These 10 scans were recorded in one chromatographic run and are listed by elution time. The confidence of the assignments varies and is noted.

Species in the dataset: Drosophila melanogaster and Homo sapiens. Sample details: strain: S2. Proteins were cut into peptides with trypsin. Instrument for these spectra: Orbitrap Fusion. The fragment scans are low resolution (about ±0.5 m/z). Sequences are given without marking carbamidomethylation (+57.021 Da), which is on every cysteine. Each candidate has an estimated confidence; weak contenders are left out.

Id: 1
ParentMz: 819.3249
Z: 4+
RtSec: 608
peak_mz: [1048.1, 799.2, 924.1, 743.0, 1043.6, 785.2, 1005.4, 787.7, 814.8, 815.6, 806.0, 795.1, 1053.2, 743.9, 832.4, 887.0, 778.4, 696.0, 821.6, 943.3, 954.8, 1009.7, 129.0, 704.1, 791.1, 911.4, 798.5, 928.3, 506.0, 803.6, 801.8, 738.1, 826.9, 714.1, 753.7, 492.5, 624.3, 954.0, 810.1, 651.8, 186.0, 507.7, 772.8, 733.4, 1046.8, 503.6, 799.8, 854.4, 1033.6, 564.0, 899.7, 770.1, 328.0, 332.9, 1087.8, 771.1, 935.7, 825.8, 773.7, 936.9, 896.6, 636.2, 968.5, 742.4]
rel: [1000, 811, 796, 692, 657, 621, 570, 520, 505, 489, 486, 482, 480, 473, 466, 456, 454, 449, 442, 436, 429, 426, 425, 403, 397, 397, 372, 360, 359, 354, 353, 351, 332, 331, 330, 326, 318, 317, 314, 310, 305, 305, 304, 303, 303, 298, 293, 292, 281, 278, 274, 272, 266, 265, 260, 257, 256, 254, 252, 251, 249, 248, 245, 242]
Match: no peptide assigned

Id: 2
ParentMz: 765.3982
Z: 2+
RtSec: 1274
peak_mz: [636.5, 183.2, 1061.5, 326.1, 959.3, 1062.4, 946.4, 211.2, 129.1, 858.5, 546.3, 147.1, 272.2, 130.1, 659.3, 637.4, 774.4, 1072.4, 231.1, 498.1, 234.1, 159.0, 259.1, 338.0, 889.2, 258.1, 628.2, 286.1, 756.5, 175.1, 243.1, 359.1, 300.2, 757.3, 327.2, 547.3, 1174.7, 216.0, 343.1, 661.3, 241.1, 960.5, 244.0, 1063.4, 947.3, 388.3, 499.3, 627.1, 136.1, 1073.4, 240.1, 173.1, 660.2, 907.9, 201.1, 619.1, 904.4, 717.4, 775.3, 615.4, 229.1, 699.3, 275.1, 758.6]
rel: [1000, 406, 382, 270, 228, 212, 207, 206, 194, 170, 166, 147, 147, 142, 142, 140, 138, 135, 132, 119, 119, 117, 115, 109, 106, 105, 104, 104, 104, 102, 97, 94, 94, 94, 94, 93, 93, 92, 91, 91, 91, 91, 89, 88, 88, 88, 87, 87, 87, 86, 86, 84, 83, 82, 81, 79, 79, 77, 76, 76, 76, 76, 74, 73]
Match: AEQEIANLQSSLAR
Match probability: 70%
Peak identities: y1+ (175.1) | y3+ (359.1) | y6+ (661.3) | y7+ (774.4) | y9+ (959.3) | y10+ (1072.4) | b2+ (201.1) | y2-NH3+ (229.1) | a2+ (173.1) | p-H2O++ (756.5) | y7+ M+1 (775.3) | y9+ M+1 (960.5) | y10+ M+1 (1073.4)

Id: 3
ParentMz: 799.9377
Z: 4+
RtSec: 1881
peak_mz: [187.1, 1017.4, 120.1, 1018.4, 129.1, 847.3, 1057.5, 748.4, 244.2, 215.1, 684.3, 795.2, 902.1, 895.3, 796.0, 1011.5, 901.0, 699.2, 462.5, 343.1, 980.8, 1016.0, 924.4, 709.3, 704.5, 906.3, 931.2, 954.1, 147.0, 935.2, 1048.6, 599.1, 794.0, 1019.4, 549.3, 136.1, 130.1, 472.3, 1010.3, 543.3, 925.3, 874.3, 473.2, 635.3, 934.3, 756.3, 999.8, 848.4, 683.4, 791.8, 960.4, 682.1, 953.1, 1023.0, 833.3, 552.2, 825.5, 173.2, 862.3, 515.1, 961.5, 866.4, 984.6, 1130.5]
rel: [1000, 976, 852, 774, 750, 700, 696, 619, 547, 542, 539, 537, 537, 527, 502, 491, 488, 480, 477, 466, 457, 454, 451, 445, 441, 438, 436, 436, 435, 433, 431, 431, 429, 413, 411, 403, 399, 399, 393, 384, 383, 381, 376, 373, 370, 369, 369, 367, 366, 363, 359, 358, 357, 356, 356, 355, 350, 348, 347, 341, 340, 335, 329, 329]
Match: no confident match

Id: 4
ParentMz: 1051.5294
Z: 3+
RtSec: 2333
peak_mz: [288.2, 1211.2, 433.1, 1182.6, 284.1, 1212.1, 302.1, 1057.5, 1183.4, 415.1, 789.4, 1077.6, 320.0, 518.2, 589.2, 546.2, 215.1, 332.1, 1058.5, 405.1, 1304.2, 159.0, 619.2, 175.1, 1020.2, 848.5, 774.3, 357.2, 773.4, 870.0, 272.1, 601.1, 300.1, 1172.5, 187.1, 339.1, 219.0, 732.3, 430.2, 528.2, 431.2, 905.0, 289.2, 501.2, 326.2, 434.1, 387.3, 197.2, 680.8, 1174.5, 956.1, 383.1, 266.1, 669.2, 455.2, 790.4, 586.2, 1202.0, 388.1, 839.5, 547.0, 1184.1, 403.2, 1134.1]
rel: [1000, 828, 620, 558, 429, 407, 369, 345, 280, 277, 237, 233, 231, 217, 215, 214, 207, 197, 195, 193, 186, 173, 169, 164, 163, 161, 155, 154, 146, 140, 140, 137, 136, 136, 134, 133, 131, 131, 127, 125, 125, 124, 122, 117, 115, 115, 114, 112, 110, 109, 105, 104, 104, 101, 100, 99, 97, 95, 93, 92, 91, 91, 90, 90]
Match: no peptide assigned

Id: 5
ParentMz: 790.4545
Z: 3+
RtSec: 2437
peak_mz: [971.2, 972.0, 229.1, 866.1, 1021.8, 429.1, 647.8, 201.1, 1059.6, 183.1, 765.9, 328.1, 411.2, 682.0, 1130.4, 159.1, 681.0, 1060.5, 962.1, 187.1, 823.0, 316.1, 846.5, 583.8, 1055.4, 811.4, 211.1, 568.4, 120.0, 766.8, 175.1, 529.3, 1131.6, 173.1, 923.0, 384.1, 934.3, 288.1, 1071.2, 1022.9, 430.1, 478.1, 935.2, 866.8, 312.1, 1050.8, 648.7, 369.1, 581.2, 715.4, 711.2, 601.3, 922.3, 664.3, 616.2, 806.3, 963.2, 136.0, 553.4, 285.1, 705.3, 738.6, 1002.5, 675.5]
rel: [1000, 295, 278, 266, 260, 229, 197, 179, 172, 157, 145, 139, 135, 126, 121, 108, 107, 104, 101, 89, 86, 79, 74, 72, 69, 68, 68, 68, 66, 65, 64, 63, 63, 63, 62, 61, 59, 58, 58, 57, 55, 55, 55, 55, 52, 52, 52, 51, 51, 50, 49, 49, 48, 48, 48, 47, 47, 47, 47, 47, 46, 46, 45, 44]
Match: unassigned

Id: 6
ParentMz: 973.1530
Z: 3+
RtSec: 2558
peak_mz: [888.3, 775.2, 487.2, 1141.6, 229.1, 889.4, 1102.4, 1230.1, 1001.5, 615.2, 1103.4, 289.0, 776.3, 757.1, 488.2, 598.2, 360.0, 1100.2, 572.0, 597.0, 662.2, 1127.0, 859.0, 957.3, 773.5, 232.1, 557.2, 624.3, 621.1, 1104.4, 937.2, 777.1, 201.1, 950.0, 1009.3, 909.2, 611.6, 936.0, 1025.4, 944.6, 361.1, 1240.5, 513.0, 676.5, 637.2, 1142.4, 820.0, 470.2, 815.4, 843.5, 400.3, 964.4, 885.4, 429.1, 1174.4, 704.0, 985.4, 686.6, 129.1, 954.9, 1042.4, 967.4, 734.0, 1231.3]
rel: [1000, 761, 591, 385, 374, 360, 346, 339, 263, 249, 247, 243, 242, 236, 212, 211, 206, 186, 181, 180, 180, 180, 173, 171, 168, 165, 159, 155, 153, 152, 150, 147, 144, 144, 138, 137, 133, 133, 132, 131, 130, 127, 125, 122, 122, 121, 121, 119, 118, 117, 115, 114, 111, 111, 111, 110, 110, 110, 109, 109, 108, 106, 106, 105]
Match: no peptide assigned

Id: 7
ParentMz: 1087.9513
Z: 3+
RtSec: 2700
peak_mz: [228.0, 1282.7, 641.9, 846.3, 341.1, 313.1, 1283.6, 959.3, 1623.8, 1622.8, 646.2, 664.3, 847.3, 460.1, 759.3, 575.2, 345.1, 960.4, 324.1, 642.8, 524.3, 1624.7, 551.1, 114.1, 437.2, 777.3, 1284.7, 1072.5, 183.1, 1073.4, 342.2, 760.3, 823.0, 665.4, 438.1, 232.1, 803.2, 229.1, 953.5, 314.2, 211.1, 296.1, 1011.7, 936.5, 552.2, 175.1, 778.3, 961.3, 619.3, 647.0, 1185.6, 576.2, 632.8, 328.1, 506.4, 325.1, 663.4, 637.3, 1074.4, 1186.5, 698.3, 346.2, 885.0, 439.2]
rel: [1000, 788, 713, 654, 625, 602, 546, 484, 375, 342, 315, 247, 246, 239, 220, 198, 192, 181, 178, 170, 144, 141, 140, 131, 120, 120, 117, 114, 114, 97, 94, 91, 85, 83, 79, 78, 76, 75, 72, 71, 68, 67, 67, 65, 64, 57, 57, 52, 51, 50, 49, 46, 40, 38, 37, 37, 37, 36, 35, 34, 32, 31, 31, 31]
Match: none found

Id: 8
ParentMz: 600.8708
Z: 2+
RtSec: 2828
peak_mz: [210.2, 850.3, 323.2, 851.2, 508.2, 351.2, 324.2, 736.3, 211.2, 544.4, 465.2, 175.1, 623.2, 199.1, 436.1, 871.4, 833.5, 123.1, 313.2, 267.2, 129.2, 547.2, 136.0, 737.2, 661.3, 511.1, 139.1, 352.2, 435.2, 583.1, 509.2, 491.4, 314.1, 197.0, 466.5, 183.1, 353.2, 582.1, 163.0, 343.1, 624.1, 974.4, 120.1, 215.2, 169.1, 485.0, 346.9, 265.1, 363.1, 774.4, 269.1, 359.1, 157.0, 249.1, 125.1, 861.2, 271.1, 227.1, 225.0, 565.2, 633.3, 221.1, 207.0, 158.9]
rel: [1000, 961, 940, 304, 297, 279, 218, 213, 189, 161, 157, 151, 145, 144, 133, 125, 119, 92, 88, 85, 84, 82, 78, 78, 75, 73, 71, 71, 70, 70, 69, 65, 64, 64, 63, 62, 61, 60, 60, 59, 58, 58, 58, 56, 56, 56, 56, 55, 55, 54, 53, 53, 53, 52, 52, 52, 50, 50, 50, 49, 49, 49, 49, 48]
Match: none found

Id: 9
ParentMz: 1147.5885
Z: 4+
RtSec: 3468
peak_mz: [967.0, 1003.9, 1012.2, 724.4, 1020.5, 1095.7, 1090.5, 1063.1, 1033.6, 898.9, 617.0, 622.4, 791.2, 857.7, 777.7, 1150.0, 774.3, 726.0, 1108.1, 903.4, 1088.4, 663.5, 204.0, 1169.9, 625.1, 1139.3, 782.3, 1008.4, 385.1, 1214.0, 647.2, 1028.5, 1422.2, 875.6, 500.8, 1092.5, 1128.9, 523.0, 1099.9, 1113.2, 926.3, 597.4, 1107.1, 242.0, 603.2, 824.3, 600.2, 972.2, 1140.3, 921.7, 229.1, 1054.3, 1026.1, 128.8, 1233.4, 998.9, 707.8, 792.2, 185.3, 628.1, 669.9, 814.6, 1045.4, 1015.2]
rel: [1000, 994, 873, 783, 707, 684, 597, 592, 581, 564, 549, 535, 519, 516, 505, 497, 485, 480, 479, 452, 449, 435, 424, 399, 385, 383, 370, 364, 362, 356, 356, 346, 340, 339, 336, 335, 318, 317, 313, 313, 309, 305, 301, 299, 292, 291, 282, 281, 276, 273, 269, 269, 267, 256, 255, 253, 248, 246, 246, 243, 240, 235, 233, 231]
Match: no confident match

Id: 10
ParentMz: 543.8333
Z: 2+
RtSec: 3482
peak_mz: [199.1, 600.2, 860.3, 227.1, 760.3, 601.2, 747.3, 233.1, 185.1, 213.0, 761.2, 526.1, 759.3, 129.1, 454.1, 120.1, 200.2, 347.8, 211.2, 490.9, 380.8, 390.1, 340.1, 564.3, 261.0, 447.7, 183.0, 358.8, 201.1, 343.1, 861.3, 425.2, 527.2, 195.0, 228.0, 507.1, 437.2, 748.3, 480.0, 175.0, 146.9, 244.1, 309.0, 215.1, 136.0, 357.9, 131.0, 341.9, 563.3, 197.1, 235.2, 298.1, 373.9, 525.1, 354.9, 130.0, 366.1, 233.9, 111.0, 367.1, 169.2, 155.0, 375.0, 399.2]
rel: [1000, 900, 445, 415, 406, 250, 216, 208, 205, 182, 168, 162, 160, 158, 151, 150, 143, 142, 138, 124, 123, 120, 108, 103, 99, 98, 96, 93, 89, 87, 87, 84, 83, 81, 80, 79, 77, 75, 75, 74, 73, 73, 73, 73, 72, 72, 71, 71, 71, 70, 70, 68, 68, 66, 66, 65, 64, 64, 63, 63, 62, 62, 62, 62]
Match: not identified